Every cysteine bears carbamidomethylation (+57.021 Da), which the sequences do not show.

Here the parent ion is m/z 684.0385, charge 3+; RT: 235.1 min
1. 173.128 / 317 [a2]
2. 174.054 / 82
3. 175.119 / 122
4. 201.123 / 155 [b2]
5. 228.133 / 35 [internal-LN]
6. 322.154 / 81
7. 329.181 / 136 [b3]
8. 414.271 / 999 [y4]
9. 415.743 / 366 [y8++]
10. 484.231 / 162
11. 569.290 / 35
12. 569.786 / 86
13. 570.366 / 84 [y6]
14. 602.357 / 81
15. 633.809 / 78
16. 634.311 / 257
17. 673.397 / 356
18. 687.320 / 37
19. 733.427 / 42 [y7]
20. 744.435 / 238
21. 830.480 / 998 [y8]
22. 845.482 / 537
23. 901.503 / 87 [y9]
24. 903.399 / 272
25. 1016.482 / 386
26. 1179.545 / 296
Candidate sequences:
* SLQIAYVLNM(+15.99)APYGVPGLK (doubtful)
* SLQLSYVLNMAPYGVPGLK (doubtful)
* SLQISYVLNMAPYGVPGLK (doubtful)
Precursor neutral mass: 2049.094 Da

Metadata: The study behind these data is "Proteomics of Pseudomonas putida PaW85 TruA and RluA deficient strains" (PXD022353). Species of origin: Pseudomonas putida KT2440. Cleavage enzyme: trypsin. Spectra from LTQ Orbitrap XL.